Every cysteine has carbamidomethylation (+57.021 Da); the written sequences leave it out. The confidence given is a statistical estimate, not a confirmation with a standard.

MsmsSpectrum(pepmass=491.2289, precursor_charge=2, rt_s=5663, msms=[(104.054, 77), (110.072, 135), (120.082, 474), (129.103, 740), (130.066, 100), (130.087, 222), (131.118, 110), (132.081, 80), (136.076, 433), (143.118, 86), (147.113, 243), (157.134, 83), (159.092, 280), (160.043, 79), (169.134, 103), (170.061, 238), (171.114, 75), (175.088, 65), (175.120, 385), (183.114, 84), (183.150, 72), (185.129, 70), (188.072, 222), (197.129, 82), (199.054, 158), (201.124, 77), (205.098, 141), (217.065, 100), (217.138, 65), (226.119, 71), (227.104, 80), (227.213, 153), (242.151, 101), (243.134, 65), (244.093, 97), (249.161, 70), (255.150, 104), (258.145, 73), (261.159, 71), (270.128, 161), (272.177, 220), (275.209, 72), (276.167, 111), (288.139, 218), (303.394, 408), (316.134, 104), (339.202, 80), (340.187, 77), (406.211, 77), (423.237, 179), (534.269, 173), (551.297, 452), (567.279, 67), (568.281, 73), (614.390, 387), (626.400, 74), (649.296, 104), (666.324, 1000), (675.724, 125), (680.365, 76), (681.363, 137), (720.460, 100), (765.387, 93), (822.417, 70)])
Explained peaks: 175.120 is y1; 276.167 is y2; 423.237 is y3; 551.297 is y4; 666.324 is y5; 765.387 is y6; 822.417 is y7; 160.043 is b1; 217.065 is b2; 316.134 is b3; 406.211 is y3-NH3; 534.269 is y4-NH3; 649.296 is y5-NH3; 199.054 is b2-H2O; 288.139 is a3; 104.054 is M immonium; 120.082 is F immonium
Proposed sequence: [Formyl]-MGVDQFTR
Certainty: high
Theoretical neutral mass: 980.4386 Da; Matched intensity: 36%; Cleavages seen: 7 of 7; Observed mass: 980.443 Da; Order not fixed by the main ion series: none

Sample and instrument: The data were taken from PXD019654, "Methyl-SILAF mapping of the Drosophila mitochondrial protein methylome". Organism: Drosophila melanogaster. The proteins underwent trypsin digestion. Fragmentation = HCD.